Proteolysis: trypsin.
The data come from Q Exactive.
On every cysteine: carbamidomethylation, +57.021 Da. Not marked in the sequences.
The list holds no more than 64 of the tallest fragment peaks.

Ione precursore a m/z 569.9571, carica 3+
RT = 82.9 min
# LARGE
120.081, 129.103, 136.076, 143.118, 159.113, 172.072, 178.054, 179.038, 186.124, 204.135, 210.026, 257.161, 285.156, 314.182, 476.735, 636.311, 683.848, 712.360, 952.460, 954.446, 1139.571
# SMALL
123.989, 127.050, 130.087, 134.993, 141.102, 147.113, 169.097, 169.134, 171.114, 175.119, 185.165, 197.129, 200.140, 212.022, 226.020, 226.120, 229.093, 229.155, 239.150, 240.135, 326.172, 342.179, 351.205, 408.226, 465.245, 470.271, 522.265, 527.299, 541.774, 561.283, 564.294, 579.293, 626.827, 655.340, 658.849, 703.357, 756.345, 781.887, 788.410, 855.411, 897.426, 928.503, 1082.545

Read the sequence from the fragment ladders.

The precursor's neutral mass is 1706.849 Da, given m/z 569.9571 and charge 3+.

The y series is read from the C-terminus and starts from water plus a proton (19.018):
y1 147.113: +128.095 = K
y2 204.135: +57.022 = G
y3 351.205: +147.070 = F
y4 408.226: +57.021 = G
y5 465.245: +57.019 = G
y6 522.265: +57.020 = G
y7 579.293: +57.028 = G
y8 636.311: +57.018 = G
y 897.426: +261.115 = a gap, perhaps F + N
y 954.446: +57.020 = G
y 1082.545: +128.099 = K
y 1139.571: +57.026 = G
Spacing between the final y ion and MH+: 568.29 = residues not identified by this step

The b ladder begins at 1.007 (a proton) and is read from the N-terminus:
b 172.072: +171.065 = a gap, perhaps G + N
b 285.156: +113.084 = L/I
b 342.179: +57.023 = G

Across the two ladders, b 342.179 to the complement of y 1139.571: 227.11 = a gap, perhaps L/I + N, or Q + V

Reading, N- to C-terminus: [171.065]LG[227.11]GKG[261.115]GGGGGFGK (unresolved stretches are given as masses). L = Leu or Ile.

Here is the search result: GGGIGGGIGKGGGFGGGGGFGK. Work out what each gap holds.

The gap of 171.065 is GGG, calculated 171.064.
The gap of 227.11 is GGI, calculated 227.127.
The gap of 261.115 is GGF, calculated 261.111.
The peptide's calculated mass is 1706.849 Da.

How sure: 0.99
Explained peaks: 712.36 [y18++], 257.16 [a4], 129.10 [y1-H2O], 954.45 [y12], 186.12 [y2-H2O], 683.85 [y17++], 120.08 [Imm-F], 636.31 [y8], 172.07 [b3], 1139.57 [y14], 314.18 [a5], 204.14 [y2], 285.16 [b4], 897.43 [y11], 229.09 [int GGGG], 130.09 [y1-NH3], 147.11 [y1], 655.34 [y16++], 579.29 [y7], 626.83 [y15++], 541.77 [y13++], 522.27 [y6], 351.21 [y3], 408.23 [y4], 342.18 [b5], 1082.55 [y13], 465.25 [y5]